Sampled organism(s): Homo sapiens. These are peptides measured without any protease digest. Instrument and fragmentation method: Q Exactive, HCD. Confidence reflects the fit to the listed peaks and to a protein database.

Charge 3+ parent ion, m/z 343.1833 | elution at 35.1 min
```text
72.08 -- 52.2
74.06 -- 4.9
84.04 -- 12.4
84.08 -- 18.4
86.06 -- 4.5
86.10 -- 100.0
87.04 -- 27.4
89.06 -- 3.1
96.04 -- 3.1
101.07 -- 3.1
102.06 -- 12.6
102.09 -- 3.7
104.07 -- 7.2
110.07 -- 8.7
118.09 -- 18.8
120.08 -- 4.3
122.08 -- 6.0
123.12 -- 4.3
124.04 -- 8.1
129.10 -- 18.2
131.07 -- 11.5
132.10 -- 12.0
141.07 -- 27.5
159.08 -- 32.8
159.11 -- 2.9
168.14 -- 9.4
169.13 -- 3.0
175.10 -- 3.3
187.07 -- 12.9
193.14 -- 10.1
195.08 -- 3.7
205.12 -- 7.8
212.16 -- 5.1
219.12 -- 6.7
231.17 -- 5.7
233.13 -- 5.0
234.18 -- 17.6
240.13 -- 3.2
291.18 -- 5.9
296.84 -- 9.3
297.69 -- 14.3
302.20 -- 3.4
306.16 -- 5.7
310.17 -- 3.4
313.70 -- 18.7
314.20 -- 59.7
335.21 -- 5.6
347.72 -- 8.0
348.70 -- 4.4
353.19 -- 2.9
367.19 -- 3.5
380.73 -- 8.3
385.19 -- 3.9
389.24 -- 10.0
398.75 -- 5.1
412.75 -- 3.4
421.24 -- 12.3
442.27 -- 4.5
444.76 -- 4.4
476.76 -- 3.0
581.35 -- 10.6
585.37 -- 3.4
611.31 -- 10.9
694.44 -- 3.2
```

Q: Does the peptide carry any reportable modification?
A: Yes, the peptide is modified: oxidation on M3.

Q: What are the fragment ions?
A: y1 at 118.09, y2 at 231.17, y5 at 581.35, y5^2+ at 291.18, y6 at 694.44, y6^2+ at 347.72, y7^2+ at 421.24, b2 at 187.07, y7-64^2+ at 389.24, y8-18^2+ at 476.76, a2 at 159.08, imm. V at 72.08, imm. E-18 at 84.04, imm. L/I at 86.10, imm. E at 102.06, imm. H at 110.07

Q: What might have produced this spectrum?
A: GEM(ox)LGRHIV
Chance of being right: 99%
Alternative assignments: nothing close

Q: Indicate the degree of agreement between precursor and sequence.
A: By calculation the m/z is 343.1833, which means an error of 0.0 ppm.

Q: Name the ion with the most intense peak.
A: The m/z 86.10 peak is imm. L/I, meaning the immonium ion of leucine or isoleucine.

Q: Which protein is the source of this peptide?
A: N-acetyl-D-glucosamine kinase (NAGK, Q9UJ70), residues 239 to 247.

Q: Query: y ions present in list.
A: y1, y2, y5, y6 and y7.